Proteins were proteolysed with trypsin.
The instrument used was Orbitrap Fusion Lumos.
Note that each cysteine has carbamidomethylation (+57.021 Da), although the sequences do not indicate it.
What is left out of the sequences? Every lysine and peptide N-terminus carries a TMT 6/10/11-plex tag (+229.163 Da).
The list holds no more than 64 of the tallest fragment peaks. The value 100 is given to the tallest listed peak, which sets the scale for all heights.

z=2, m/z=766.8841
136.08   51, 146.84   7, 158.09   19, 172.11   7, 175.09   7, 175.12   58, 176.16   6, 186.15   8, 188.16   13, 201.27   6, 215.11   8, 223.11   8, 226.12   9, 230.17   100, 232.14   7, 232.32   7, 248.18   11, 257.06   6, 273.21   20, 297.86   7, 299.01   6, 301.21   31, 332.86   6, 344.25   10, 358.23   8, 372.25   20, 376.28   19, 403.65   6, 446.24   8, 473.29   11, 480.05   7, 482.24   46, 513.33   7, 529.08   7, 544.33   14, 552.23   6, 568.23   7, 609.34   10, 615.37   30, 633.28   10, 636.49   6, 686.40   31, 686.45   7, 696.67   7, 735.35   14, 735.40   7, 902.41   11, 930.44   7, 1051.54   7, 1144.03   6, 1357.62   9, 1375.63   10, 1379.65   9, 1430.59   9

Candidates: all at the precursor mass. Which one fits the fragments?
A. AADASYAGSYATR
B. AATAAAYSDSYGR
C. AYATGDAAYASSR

AATAAAYSDSYGR, labeled B. Tally of matched b and y ions: 3 for A, 10 for B and 2 for C.

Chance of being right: 99%
Annotation: immonium Y (136.08) | y1-NH3+ (158.09) | y1+ (175.12) | y2-NH3+ (215.11) | whole tag (230.17) | y2+ (232.14) | a1+ (273.21) | b1+ (301.21) | a2+ (344.25) | b2+ (372.25) | b3+ (473.29) | y4+ (482.24) | b4+ (544.33) | b5+ (615.37) | b6+ (686.40) | b9+ (1051.54)